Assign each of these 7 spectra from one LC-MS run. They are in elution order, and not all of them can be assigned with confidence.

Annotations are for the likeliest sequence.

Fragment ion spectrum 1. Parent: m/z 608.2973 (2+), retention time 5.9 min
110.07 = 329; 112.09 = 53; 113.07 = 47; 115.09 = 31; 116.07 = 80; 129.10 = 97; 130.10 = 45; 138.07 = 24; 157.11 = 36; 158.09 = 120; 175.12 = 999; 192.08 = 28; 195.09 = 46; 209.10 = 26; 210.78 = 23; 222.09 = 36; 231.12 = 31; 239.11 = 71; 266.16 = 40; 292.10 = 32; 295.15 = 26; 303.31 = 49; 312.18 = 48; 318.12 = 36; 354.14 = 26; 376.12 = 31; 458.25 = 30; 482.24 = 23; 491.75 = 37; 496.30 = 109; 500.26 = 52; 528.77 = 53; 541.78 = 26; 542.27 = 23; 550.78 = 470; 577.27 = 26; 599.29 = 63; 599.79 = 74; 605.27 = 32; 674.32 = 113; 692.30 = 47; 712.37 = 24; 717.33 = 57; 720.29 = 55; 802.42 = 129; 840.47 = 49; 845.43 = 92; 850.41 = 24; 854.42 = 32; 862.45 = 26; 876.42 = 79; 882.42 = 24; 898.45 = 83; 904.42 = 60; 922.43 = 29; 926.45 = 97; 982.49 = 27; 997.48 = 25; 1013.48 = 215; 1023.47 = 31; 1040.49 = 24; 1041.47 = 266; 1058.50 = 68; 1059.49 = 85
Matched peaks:
y1 +R: 175.12
y2 +H: 312.18
y4 +IA: 496.30
y7 +KSE[Cation:Na]: 862.45
y8(2+) +H: 500.26
y9(2+) +T: 550.78
b3 +DTH: 354.14
b4 +K: 482.24
b6 +SE[Cation:Na]: 720.29
b8 +IA: 904.42
b9 +H: 1041.47
y1-18: 157.11
y1-17: 158.09
y2-17: 295.15
y6-17: 717.33
y7-17: 845.43
y8-17: 982.49
y8-17(2+): 491.75
y9-18(2+): 541.78
y9-17(2+): 542.27
b9-18: 1023.47
a6: 692.30
a8: 876.42
a9: 1013.48
precursor-18(2+): 599.29
precursor-17(2+): 599.79
AH internal: 209.10
TH internal: 239.11
HK internal: 266.16
immonium H: 110.07
immonium R-17: 112.09
Rank 1: DTHKSEIAHR + a sodium ion in place of a proton (+21.982 Da) (site open)
Estimated confidence: good

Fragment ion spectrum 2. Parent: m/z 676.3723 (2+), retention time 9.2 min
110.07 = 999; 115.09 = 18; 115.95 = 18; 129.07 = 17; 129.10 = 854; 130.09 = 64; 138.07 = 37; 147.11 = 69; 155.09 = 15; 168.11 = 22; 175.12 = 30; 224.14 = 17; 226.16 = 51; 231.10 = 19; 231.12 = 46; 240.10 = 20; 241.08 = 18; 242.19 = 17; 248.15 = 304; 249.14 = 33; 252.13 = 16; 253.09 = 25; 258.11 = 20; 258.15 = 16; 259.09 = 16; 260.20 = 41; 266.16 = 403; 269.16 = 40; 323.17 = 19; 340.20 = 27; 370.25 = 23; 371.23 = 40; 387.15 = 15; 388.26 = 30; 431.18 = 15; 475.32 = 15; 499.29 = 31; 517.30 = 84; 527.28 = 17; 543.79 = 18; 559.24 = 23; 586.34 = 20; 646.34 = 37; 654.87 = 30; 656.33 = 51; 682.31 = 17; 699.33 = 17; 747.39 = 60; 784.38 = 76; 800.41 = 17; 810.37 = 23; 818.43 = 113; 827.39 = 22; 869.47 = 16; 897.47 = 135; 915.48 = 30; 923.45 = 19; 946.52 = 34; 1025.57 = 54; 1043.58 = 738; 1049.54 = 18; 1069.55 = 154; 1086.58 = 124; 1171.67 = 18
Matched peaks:
y1 +K: 147.11
y2 +L: 260.20
y3 +Q: 388.26
y4 +E: 517.30
y5 +E: 646.34
y6 +T: 747.39
y7 +A: 818.43
y9 +PK[Carbamyl]: 1086.58
y9(2+): 543.79
b2 +HK: 266.16
y1-18: 129.10
y1-17: 130.09
y2-18: 242.19
y3-18: 370.25
y3-17: 371.23
y4-18: 499.29
y7-18: 800.41
y9-17: 1069.55
b2-18: 248.15
b2-17: 249.14
KP internal: 226.16
TE internal: 231.10
EQ-18 internal: 240.10
EE-18 internal: 241.08
EQ internal: 258.11
EE internal: 259.09
PK[Carbamyl] internal: 269.16
PK[Carbamyl]A internal: 340.20
EEQ internal: 387.15
ATEE internal: 431.18
PK[Carbamyl]ATEE internal: 699.33
immonium H: 110.07
Rank 1: HKPK[Carbamyl]ATEEQLK
Estimated confidence: tentative

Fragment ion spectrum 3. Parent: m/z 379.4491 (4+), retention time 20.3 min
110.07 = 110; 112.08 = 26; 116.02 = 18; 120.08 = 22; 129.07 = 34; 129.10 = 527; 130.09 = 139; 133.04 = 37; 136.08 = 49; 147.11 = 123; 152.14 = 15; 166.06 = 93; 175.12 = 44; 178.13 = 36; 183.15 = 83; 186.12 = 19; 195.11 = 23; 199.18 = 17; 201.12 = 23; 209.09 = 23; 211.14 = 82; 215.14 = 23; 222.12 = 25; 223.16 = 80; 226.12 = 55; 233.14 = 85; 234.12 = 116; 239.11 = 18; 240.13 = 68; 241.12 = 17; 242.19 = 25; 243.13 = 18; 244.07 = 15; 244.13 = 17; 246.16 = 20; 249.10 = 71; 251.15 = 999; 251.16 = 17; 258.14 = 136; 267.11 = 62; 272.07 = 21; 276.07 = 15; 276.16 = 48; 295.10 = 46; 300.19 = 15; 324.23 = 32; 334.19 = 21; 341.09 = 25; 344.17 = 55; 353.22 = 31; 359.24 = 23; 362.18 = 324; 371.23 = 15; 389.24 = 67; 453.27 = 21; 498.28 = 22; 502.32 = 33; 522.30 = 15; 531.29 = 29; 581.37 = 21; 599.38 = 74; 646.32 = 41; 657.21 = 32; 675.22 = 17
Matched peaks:
y1 +K: 147.11
y2 +E: 276.16
y3 +L: 389.24
y4 +L: 502.32
y5 +P: 599.38
y5(2+): 300.19
b2 +LK: 242.19
b3 +E: 371.23
y1-18: 129.10
y1-17: 130.09
y2-18: 258.14
y5-18: 581.37
b3-18: 353.22
immonium C(cam): 133.04
Rank 1: LKEC[Carbamidomethyl]C[Carbamidomethyl]D[Dehydrated]KPLLEK
Estimated confidence: tentative
Competing matches: LKE[Dehydrated]C[Carbamidomethyl]C[Carbamidomethyl]DKPLLEK, tentative

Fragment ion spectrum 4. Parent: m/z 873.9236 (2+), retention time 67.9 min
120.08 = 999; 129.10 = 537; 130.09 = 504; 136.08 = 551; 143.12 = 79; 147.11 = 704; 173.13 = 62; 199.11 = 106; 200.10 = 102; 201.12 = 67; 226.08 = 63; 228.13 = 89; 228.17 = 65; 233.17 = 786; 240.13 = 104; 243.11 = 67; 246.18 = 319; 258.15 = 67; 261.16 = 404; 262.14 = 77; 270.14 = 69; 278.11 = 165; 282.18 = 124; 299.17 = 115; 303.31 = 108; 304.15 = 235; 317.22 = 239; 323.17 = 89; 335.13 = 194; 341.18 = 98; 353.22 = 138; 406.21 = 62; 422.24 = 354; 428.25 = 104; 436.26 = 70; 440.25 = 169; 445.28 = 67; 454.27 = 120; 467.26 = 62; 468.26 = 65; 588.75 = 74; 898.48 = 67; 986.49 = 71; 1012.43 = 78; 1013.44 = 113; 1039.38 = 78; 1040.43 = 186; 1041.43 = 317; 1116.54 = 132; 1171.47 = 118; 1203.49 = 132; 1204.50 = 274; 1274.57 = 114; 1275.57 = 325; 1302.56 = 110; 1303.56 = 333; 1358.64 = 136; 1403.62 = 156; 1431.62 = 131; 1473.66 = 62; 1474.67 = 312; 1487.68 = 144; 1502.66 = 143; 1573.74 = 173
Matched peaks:
y1 +K: 147.11
y2 +V: 246.18
y3 +A: 317.22
y4 +Q: 445.28
b2 +FL: 261.16
b8: 1040.43
b9 +Y: 1203.49
b10 +V: 1302.56
y1-18: 129.10
y1-17: 130.09
y2-18: 228.17
y4-17: 428.25
a2: 233.17
a10: 1274.57
QA internal: 200.10
VQ internal: 228.13
NQ internal: 243.11
VQA internal: 299.17
immonium F: 120.08
immonium Y: 136.08
Rank 1: FLENQEQEYVQAVK + a sodium ion in place of a proton (+21.982 Da) (site open)
Estimated confidence: good

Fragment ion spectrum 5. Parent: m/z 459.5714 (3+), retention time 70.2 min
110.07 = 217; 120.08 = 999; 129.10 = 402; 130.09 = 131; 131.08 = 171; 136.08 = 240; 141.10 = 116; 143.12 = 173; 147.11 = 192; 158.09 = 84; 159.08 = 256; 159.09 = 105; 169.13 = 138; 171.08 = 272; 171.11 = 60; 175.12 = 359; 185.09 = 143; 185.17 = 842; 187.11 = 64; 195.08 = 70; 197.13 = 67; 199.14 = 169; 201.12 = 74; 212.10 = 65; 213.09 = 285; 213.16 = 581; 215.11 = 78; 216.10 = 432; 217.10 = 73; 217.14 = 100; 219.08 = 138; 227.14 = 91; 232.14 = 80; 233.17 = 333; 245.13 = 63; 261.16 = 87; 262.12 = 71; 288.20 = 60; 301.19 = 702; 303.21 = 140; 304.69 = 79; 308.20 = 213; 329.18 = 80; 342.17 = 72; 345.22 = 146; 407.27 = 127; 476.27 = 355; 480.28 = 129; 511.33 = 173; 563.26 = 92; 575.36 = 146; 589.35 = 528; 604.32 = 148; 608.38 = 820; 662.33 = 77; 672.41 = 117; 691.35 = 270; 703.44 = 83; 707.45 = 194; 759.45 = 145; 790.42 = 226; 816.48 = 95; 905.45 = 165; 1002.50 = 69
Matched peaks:
y1 +K: 147.11
y2 +R: 303.21
y4 +WD: 604.32
y5 +S: 691.35
y6 +V: 790.42
y7 +D: 905.45
y8 +P: 1002.50
b2 +LF: 261.16
y1-18: 129.10
y1-17: 130.09
a2: 233.17
immonium F: 120.08
immonium W: 159.09
Rank 1: LFNPDVSWDRK
Estimated confidence: firm
Bond coverage: 8 of 10; Stretches of unproven order: L1-F2, W8-D9

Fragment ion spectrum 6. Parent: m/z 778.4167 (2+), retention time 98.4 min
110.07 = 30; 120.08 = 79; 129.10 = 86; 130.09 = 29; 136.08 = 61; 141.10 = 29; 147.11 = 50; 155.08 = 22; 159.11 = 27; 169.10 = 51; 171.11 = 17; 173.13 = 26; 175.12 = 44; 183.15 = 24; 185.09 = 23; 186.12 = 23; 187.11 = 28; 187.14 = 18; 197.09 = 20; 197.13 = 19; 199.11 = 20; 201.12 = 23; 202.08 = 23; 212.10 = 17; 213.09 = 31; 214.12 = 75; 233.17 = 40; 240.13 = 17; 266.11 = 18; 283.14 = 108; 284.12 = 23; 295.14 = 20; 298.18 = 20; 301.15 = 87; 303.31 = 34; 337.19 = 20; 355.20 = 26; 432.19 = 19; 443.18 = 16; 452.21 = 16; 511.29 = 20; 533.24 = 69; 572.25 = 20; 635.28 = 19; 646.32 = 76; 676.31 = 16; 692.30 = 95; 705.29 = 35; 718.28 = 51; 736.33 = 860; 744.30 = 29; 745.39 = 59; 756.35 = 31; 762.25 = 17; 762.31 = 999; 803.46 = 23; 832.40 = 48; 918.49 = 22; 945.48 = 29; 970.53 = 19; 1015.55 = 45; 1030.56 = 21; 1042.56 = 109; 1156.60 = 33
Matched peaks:
y1 +K: 147.11
y4 +D[Dehydrated]MG: 432.19
y5 +T: 533.24
y6 +L: 646.32
y7 +V: 745.39
y10 +PTV: 1042.56
y11 +N: 1156.60
b2 +VN: 214.12
b3 +S: 301.15
y1-18: 129.10
y1-17: 130.09
y2-17: 187.11
b2-17: 197.09
b3-18: 283.14
b3-17: 284.12
a2: 186.12
Rank 1: VNSVNPTVVLTD[Dehydrated]MGK
Estimated confidence: fair
Competing matches: VNSVNPTVVLT[Dehydrated]DMGK, speculative

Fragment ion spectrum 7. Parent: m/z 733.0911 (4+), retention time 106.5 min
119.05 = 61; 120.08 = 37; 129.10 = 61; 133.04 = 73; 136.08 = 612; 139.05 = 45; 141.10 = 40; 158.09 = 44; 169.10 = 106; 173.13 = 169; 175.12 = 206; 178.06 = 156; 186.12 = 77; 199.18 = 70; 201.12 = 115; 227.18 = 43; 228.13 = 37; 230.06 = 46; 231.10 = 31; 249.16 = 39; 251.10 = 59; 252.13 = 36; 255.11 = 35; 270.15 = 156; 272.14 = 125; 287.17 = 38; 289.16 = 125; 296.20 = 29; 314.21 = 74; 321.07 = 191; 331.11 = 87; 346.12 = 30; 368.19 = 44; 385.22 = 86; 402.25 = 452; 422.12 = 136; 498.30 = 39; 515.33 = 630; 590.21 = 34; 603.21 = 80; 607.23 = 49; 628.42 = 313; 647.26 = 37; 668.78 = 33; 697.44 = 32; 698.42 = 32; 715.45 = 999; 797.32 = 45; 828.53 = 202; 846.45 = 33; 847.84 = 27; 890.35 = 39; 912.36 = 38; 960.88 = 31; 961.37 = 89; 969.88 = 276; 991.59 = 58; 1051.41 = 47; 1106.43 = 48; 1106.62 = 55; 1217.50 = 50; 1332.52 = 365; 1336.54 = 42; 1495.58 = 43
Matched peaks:
y1 +R: 175.12
y2 +N: 289.16
y3 +L: 402.25
y4 +I: 515.33
y5 +L: 628.42
y6 +S: 715.45
y7 +L: 828.53
y8 +Y: 991.59
y9 +D: 1106.62
b2 +C[Carbamidomethyl]C[Carbamidomethyl]: 321.07
b3 +T: 422.12
b4 +K[Carbamidomethyl]: 607.23
b10: 1336.54
b10(2+): 668.78
b12(2+) +PC[Carbamidomethyl]: 797.32
b13(2+) +T: 847.84
b14(2+) +E: 912.36
b15(2+) +D: 969.88
b16(2+) +Y: 1051.41
y1-17: 158.09
y2-17: 272.14
y3-17: 385.22
y4-17: 498.30
y6-18: 697.44
y6-17: 698.42
b4-17: 590.21
b15-18(2+): 960.88
b15-17(2+): 961.37
a1: 133.04
LS-28 internal: 173.13
LI-28 internal: 199.18
LS internal: 201.12
LI internal: 227.18
LN internal: 228.13
TE internal: 231.10
TK[Carbamidomethyl] internal: 287.17
LSL-18 internal: 296.20
LSL internal: 314.21
ESE internal: 346.12
PC[Carbamidomethyl]TED internal: 603.21
immonium Y: 136.08
Rank 1: C[Carbamidomethyl]C[Carbamidomethyl]TK[Carbamidomethyl]PESERMPC[Carbamidomethyl]TEDYLSLILNR
Estimated confidence: fair

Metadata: Species: Mus musculus. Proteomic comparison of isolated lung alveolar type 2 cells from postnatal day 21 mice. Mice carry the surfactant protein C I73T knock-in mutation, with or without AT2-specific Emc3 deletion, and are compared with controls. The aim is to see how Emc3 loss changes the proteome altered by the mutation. AT2 cells isolated, proteins extracted by MPLEx, reduced, alkylated, trypsin digested, C18 desalted; nanoLC (70 cm C18) on Q Exactive HF-X, data-dependent HCD, label-free. Conditions of this sample: strain: C57BL/6J; material: isolated lung alveolar type 2 cells; genotype: wild type (WT/CreERT). The protein sample was treated with trypsin for digestion. Fragmentation: HCD.